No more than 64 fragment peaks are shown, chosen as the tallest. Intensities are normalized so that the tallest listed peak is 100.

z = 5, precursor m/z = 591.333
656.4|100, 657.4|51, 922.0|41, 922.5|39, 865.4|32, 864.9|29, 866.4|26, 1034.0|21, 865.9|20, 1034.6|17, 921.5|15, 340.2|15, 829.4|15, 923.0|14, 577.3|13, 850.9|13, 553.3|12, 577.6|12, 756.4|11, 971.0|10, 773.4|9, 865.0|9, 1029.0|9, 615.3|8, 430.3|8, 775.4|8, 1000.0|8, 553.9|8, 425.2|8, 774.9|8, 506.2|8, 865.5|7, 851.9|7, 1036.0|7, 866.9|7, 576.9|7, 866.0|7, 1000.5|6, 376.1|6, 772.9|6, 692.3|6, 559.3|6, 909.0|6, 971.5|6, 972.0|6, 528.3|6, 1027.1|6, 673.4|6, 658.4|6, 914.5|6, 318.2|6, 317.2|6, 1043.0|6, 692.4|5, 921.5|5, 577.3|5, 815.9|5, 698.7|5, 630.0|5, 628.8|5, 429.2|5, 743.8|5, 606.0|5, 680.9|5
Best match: MRVSEVFHARLSMLAIVGSIVPELLGK, high
Modified residues: none
Calculated mass: 2951.6453 Da
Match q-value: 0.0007
Matched peaks:
  317.2 y3
  430.3 y4
  559.3 y5
  577.3 b15+++
  656.4 y6
  657.4 y6 isotope
  773.4 b13++
  829.4 b14++
  865.4 b15++
  922.0 b16++
  971.0 b17++
  1000.0 b18++
  1034.0 b19-H2O++
  1043.0 b19++

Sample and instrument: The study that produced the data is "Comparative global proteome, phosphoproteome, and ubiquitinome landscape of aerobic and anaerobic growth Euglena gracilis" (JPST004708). Species of origin: Euglena gracilis. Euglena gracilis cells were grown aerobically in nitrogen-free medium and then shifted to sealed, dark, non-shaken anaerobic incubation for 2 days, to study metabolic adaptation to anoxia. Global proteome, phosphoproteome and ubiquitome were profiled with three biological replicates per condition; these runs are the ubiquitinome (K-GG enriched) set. Proteolytic enzyme: trypsin. Fragment m/z values are accurate only to about 0.5.